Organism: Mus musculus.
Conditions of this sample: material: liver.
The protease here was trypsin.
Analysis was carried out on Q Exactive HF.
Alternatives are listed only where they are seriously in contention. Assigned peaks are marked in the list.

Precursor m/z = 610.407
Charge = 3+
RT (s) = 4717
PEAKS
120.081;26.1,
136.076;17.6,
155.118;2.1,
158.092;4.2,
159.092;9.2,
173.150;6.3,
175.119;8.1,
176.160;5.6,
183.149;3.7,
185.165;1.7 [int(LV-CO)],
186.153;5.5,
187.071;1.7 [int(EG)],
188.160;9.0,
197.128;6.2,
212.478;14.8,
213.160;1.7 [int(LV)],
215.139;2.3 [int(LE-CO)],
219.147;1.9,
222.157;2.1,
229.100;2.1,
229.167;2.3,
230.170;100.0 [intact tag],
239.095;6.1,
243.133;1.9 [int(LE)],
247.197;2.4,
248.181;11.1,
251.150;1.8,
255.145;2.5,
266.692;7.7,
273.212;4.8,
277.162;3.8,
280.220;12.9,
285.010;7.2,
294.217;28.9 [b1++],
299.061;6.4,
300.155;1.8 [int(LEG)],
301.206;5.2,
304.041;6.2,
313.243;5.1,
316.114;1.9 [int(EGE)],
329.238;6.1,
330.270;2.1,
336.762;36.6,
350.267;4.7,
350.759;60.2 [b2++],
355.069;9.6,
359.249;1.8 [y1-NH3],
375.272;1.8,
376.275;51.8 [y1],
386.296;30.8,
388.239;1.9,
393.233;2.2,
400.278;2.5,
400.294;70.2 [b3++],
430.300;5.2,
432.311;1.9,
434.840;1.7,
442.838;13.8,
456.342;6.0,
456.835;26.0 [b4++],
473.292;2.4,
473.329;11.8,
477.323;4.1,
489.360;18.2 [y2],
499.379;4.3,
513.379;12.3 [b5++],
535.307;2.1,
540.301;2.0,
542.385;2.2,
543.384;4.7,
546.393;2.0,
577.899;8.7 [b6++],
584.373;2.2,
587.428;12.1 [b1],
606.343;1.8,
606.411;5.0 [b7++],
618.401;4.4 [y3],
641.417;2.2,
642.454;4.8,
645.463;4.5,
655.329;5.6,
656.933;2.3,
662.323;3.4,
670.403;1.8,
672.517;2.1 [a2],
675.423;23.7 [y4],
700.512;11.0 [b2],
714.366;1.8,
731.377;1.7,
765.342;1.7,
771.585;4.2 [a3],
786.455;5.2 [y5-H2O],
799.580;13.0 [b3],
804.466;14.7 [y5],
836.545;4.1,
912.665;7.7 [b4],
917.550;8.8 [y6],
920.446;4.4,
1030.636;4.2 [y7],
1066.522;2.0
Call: [TMT6plex]-K[TMT6plex]LVILEGELK[TMT6plex]
Conf.: very high, 99%
PTMs: a TMT 6/10/11-plex tag on the N-terminus, a TMT 6/10/11-plex tag on K1 and a TMT 6/10/11-plex tag on K10
Chemical formula: C77[13C]12H156N15[15N]3O21
Explained intensity: 55%
Bond coverage: 9 of 9
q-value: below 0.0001